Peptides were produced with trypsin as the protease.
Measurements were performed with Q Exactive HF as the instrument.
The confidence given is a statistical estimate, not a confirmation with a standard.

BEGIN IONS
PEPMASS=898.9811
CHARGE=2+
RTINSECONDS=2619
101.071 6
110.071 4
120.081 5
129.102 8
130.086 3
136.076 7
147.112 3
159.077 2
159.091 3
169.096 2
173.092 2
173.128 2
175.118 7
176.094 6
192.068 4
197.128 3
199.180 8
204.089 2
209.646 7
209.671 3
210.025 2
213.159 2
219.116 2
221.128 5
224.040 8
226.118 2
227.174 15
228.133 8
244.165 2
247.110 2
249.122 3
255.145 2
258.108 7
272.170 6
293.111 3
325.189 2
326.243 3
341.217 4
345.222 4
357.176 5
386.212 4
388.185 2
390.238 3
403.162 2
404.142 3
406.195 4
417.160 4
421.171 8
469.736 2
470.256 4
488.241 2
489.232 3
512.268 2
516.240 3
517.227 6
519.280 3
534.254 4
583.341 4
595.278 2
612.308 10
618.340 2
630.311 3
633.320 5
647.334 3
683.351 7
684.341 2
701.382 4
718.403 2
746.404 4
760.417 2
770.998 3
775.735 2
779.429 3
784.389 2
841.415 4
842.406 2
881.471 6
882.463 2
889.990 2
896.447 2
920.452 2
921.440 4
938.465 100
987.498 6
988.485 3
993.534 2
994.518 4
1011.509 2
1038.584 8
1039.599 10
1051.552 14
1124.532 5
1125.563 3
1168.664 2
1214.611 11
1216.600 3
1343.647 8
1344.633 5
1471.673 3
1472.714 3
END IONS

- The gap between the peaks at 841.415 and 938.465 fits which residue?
  The match is proline (P): gap 97.050, residue mass 97.053.

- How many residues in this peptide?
  16 amino acid residues.

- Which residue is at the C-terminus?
  That is arginine (R).

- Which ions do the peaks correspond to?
  101.071  imm(Q)
136.076  imm(Y)
159.077  internal GT
169.096  internal AP
173.092  internal TA
175.118  y1
199.180  a2
213.159  internal LV
227.174  b2
228.133  internal VQ
255.145  y2-NH3
258.108  internal QE
272.170  y2
293.111  internal EY
326.243  b3
341.217  internal LVQ
357.176  internal VQE
386.212  y3
388.185  internal EYL-H2O
403.162  internal QEY-H2O
406.195  internal EYL
421.171  internal QEY
469.736  y9^2
470.256  internal LVQE
534.254  internal QEYL
583.341  b5
595.278  y5-NH3
612.308  y5
683.351  y6
746.404  b6
784.389  y7
841.415  y8
920.452  y9-H2O
921.440  y9-NH3
938.465  y9
1051.552  y10
1214.611  y11
1343.647  y12

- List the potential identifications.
  LLVQEYLPGTAPENPR - 0.99

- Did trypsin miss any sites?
  The peptide contains none.